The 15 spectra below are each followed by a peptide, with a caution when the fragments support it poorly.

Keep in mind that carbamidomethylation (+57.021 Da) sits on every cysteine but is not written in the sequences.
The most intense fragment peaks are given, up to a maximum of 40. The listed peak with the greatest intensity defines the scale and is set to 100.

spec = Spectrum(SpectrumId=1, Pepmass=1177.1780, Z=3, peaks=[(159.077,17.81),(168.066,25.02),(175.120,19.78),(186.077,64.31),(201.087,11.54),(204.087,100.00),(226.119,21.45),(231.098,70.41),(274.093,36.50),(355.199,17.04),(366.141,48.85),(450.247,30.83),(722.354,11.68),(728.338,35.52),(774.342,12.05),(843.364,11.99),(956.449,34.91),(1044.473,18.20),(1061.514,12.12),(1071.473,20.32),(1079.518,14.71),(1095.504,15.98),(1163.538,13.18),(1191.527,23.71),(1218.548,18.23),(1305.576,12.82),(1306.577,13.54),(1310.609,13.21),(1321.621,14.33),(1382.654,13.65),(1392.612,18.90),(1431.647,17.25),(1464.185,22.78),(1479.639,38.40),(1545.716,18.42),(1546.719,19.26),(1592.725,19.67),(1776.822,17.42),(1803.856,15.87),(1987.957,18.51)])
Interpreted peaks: none made
Leading candidate: no confident match

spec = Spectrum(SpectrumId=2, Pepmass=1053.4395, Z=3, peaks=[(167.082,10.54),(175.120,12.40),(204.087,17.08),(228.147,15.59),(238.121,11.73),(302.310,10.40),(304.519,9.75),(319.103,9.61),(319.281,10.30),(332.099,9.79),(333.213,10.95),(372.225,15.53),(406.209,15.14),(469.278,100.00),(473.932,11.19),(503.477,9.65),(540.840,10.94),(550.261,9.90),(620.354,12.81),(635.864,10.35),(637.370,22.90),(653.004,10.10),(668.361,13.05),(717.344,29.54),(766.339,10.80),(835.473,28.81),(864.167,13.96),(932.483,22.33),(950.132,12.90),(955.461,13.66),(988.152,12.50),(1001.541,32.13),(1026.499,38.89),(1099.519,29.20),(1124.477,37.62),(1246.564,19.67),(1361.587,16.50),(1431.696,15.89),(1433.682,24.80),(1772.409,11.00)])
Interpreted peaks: none made
Leading candidate: unknown

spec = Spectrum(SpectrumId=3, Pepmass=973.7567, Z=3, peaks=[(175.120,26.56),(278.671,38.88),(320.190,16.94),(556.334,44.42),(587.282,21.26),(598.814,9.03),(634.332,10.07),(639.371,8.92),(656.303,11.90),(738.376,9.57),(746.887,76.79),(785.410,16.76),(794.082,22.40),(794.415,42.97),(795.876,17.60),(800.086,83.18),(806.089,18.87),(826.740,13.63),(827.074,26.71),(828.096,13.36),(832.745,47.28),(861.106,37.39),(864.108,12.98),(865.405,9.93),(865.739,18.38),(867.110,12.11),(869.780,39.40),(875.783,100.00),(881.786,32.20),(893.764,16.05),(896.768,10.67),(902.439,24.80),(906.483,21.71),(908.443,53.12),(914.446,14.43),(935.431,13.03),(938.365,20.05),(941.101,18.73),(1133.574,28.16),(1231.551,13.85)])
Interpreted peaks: none made
Leading candidate: unknown

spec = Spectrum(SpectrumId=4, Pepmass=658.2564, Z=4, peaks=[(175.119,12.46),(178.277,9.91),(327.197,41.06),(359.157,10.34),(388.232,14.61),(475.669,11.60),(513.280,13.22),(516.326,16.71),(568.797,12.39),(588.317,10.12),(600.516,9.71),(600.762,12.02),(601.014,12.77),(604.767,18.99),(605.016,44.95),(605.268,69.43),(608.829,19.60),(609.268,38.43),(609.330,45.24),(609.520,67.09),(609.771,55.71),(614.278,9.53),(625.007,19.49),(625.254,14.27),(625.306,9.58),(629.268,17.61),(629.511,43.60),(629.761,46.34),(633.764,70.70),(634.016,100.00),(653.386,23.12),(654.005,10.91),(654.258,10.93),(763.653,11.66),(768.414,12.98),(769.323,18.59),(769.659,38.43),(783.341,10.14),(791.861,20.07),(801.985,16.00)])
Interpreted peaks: none made
Leading candidate: no confident match

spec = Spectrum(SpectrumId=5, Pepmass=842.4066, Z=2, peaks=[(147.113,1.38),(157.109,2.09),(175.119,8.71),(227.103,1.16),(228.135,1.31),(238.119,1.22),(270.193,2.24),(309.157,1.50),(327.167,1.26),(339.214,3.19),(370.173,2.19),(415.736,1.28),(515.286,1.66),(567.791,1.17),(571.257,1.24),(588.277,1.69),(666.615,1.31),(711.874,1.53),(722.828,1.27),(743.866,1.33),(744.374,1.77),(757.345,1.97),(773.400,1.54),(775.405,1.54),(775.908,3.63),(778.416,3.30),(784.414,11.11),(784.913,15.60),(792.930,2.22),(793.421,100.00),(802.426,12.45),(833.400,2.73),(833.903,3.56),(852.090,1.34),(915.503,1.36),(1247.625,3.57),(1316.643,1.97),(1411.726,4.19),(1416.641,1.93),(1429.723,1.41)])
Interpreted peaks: none made
Leading candidate: not identified

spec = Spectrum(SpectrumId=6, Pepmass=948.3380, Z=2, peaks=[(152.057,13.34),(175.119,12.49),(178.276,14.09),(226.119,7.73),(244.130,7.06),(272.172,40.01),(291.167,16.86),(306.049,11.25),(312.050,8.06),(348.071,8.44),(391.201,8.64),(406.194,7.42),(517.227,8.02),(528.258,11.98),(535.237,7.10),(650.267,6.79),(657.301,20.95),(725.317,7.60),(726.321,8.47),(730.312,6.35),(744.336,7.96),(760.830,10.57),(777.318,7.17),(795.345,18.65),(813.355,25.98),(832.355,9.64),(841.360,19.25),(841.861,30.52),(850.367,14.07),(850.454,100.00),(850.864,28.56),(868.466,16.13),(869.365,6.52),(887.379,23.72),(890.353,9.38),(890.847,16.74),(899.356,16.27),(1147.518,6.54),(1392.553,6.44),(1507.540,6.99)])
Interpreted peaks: 813.36 b7-H3PO4, 887.38 y9-H3PO4, 657.30 b5, 291.17 y3, 899.36 precursor-H3PO4 2+, 528.26 b4, 391.20 b3, 726.32 b6-H2O, 517.23 y5-H2O, 744.34 b6, 406.19 y4, 535.24 y5, 1507.54 b13-H3PO4, 650.27 y6
Leading candidate: KFDHESS[Phospho]PGT[Phospho]DEDKSG
Match confidence: 0.95
Modifications: phosphorylation on S7 and phosphorylation on T10 | Formula: C71H108N20O37P2 | Calculated mass: 1894.6659 Da | Matched intensity: 29%

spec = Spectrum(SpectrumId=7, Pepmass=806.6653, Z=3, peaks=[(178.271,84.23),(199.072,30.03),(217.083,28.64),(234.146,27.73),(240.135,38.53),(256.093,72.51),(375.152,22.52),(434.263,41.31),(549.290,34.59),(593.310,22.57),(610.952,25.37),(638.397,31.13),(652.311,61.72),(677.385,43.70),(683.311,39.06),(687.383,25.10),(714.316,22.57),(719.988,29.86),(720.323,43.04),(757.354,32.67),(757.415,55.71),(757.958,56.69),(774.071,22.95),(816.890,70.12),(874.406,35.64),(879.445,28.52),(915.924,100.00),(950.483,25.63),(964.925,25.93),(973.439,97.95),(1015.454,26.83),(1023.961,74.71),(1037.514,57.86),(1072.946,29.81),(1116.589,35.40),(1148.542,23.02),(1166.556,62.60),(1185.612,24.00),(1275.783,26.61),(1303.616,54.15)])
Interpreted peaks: 915.92 y17-H3PO4 2+, 973.44 y18-H3PO4 2+, 1023.96 y19-H3PO4 2+, 256.09 b3-H2O, 816.89 y15 2+, 1166.56 y11, 652.31 y12 2+, 1037.51 y10, 1303.62 y12, 677.39 y6, 434.26 y4, 874.41 y16 2+, 549.29 y5, 199.07 int SE-H2O, 1072.95 y19 2+, 217.08 int SE, 879.45 y8, 234.15 y2, 950.48 y9, 1148.54 y11-H2O, 375.15 b4
Leading candidate: GSETDT[Phospho]DSEIHESASDKDSLSK
Match confidence: 0.90
Other contenders: GSETDTDS[Phospho]EIHESASDKDSLSK 0.05
Positional isomers that this scan does not fully resolve.
Modifications: phosphorylation on T6 | Formula: C92H149N26O48P | Calculated mass: 2416.9755 Da | Matched intensity: 60%

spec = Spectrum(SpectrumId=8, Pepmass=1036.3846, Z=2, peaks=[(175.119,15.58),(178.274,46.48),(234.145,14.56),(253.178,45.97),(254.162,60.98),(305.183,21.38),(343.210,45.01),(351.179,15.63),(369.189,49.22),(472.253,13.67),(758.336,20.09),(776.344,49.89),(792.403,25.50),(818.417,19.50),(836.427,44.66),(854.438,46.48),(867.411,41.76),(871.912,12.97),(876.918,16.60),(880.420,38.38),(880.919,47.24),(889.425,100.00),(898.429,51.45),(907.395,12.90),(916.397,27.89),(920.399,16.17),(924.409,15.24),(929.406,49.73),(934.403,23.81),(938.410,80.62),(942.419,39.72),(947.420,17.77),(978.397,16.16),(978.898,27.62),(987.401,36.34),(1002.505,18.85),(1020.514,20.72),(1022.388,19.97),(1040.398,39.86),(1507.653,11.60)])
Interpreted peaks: none made
Leading candidate: unknown

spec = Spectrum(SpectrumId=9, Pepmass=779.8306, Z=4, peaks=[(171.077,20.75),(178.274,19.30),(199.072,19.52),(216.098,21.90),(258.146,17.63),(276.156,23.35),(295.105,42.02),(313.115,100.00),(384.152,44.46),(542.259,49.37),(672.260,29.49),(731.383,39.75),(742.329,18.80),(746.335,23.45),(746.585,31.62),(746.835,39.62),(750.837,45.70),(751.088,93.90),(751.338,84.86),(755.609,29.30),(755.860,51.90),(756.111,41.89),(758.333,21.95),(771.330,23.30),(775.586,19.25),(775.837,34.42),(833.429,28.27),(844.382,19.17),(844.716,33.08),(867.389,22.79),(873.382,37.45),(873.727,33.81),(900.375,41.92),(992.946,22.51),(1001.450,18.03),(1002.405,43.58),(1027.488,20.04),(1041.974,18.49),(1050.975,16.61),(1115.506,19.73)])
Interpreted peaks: none made
Leading candidate: no confident match

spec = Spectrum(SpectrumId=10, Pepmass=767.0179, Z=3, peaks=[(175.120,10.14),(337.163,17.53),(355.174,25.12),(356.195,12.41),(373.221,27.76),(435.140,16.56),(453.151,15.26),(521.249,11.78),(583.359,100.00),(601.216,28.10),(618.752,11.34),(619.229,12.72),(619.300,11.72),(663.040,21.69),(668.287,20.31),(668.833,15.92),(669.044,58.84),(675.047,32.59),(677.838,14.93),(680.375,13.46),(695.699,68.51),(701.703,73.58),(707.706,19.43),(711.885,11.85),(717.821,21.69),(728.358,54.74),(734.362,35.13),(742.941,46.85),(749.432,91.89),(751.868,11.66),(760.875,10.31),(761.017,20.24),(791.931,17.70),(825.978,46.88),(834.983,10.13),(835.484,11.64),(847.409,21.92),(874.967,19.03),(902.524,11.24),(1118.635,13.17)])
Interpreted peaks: none made
Leading candidate: none found

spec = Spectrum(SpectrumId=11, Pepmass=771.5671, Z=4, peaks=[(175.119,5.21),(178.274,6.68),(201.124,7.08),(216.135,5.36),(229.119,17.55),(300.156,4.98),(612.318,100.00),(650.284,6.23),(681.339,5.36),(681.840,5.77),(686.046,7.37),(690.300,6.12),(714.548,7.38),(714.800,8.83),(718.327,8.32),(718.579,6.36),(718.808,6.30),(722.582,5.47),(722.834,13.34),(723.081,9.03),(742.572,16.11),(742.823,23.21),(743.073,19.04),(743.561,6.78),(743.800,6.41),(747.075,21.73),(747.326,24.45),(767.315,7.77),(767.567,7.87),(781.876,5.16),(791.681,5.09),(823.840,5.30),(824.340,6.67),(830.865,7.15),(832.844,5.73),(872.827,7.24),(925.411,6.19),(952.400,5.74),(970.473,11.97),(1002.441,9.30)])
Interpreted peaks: none made
Leading candidate: no reliable match

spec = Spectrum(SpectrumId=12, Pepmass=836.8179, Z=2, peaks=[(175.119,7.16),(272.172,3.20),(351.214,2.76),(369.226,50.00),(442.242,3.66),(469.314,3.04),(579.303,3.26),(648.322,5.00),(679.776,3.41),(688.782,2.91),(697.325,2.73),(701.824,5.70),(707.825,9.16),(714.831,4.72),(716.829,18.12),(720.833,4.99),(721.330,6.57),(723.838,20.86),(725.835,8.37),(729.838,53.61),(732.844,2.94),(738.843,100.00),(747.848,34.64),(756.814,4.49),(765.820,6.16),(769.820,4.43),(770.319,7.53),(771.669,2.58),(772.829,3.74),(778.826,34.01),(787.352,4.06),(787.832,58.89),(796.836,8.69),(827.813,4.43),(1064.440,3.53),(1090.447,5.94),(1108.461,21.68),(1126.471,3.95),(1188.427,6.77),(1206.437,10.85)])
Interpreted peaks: 787.83 precursor-H3PO4 2+, 369.23 y3, 1206.44 b11-H3PO4, 175.12 y1, 648.32 b6-H3PO4, 827.81 precursor-H2O 2+, 442.24 b4, 579.30 b5, 272.17 y2, 688.78 y12-H3PO4 2+, 351.21 y3-H2O
Leading candidate: TPSRHS[Phospho]CSGSS[Phospho]PPR
Match confidence: 0.65
Other contenders: TPSRHSCS[Phospho]GSS[Phospho]PPR 0.15; TPSRHSCSGS[Phospho]S[Phospho]PPR 0.10
Positional isomers that this scan does not fully resolve.

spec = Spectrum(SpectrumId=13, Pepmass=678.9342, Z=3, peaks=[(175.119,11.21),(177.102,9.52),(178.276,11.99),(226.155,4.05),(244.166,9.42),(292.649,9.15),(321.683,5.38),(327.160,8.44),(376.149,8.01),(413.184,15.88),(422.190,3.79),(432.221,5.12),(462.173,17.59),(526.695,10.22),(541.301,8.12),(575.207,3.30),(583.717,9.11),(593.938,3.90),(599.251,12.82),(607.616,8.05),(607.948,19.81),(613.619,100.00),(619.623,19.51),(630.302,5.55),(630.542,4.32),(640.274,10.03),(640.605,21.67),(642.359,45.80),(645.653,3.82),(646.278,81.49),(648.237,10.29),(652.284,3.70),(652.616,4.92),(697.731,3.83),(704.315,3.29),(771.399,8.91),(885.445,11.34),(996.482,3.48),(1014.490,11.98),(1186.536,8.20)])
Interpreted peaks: 646.28 precursor-H3PO4 3+, 642.36 y5, 462.17 b8-H3PO4 2+, 1014.49 y8, 885.45 y7, 175.12 y1, 648.24 b11-H3PO4 2+, 526.70 b9-H3PO4 2+, 292.65 b5-H3PO4 2+, 583.72 b10-H3PO4 2+, 771.40 y6, 1186.54 y10, 376.15 b6-H3PO4 2+, 321.68 y5 2+, 432.22 y3, 996.48 y8-H2O
Leading candidate: S[Phospho]RSRDS[Phospho]GDENEPIQER
Match confidence: 0.50
Other contenders: SRS[Phospho]RDS[Phospho]GDENEPIQER 0.35; S[Phospho]RS[Phospho]RDSGDENEPIQER 0.10
Positional isomers that this scan does not fully resolve.

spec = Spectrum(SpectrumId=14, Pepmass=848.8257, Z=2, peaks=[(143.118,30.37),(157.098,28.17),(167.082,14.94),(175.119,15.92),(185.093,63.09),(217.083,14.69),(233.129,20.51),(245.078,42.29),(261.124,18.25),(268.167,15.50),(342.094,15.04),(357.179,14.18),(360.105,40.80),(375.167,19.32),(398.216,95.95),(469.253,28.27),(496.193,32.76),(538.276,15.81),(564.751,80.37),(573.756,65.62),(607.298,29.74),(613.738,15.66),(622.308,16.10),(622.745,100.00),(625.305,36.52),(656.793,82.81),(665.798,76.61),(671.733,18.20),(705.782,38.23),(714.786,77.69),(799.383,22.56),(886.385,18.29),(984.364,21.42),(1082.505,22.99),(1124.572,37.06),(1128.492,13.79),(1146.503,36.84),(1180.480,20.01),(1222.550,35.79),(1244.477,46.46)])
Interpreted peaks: 622.75 y11-H3PO4 2+, 398.22 y4-H3PO4, 714.79 y13-H3PO4 2+, 1244.48 y11-H3PO4, 496.19 y4, 143.12 a2, 469.25 y5-H3PO4, 984.36 y9-H3PO4, 375.17 int PYN, 671.73 y11 2+, 175.12 y1, 268.17 b3
Leading candidate: GLPSPYNM[Oxidation]S[Phospho]SAPGS[Phospho]R
Match confidence: 0.60
Other contenders: GLPSPYNM[Oxidation]SS[Phospho]APGS[Phospho]R 0.35
Positional isomers that this scan does not fully resolve.

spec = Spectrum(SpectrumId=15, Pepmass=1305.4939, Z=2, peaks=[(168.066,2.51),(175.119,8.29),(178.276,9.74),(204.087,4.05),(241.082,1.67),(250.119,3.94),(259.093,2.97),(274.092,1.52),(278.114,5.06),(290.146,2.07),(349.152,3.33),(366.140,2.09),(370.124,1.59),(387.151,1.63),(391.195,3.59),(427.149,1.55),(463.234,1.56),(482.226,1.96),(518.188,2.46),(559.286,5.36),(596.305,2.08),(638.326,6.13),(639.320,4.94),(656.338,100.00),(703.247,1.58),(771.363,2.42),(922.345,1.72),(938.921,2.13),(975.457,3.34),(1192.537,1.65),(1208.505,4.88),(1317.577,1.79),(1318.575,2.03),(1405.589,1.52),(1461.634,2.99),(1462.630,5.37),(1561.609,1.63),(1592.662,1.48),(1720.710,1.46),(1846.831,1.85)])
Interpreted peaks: 656.34 y6, 175.12 y1, 638.33 y6-H2O, 559.29 y5, 278.11 b2, 639.32 y6-H2O isotope, 250.12 a2, 391.20 y3, 975.46 y9, 349.15 b3, 1461.63 y15-H3PO4, 259.09 int EE, 518.19 b5-NH3, 771.36 y7, 290.15 y2, 1318.58 y13-H3PO4 isotope, 482.23 int PPATD, 1317.58 y13-H3PO4, 922.35 b8, 241.08 int EE-H2O, 387.15 int AGEE
Leading candidate: NYAGEEEEEGSGSS[Phospho]EGFDPPATDR
Match confidence: 0.50
Other contenders: NYAGEEEEEGSGS[Phospho]SEGFDPPATDR 0.35; NYAGEEEEEGS[Phospho]GSSEGFDPPATDR 0.15
Positional isomers that this scan does not fully resolve.

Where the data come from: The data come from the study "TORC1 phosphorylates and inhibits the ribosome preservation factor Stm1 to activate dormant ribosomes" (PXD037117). The study's record names Saccharomyces cerevisiae and Homo sapiens. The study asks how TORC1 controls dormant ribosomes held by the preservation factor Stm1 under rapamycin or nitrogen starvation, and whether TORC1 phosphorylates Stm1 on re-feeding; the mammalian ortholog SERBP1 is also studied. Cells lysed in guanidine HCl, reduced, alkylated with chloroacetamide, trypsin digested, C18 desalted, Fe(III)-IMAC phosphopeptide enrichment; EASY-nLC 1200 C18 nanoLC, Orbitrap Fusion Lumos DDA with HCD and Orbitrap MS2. Spectra from Orbitrap Fusion Lumos.